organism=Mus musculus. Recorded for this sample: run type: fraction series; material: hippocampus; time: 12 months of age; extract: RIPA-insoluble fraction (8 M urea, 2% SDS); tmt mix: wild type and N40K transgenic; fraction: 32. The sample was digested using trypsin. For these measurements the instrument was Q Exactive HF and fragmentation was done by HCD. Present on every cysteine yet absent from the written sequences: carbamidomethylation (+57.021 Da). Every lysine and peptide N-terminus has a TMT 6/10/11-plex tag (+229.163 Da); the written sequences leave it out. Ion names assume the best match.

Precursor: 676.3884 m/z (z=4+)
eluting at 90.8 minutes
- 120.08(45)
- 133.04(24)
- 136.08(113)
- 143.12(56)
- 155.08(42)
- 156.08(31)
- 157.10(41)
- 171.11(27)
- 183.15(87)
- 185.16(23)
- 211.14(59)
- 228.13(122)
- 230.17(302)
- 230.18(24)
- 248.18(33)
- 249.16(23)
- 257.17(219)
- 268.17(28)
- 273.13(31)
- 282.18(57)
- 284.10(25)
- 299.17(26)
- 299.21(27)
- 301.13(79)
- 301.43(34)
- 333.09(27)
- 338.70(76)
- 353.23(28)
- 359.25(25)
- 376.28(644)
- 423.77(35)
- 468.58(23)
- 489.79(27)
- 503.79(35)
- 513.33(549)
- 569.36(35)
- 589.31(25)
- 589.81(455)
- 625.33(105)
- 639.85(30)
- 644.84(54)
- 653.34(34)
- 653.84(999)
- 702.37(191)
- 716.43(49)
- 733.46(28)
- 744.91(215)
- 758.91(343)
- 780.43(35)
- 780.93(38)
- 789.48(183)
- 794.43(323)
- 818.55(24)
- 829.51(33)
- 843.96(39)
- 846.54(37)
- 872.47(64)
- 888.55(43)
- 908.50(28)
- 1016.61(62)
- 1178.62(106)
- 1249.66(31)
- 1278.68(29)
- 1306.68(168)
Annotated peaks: 120.08: imm F, 133.04: imm C(cam), 136.08: imm Y, 143.12: internal AV-CO, 155.08: internal GP, 157.10: internal VG, 171.11: internal AV, 183.15: internal PL-CO, 211.14: internal PL, 228.13: internal AVG, 230.17: intact tag, 257.17: y2++, 268.17: internal GPL, 273.13: internal YH-CO, 282.18: internal PLA, 299.17: internal AVGA, 301.13: internal YH, 333.09: internal CGD, 338.70: y3++, 359.25: y1-NH3, 376.28: y1, 423.77: b5++, 503.79: b6++, 513.33: y2, 569.36: b3-NH3, 589.81: b8++, 625.33: b9++, 644.84: b10-H2O++, 653.84: b10++, 702.37: b11++, 716.43: b4-NH3, 733.46: b4, 758.91: b12++, 789.48: y4, 794.43: b13++, 818.55: a5, 829.51: b5-NH3, 843.96: b14++, 846.54: b5, 872.47: b15++, 888.55: y5, 1016.61: y7, 1178.62: b8, 1249.66: b9, 1278.68: a10, 1306.68: b10
Proposed peptide: RVTFLCGDAGPLAVGAVIYHK
Confidence in the match: confident
Alternative assignments: nothing close
Mods: only the fixed ones; Elemental formula: C118[13C]8H202N30[15N]2O31S; Calculated monoisotopic mass: 2701.5144 Da; Precursor error: +3.7 ppm; Share of listed intensity explained: 90%; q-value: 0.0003; Precursor neutral mass: 2701.524 Da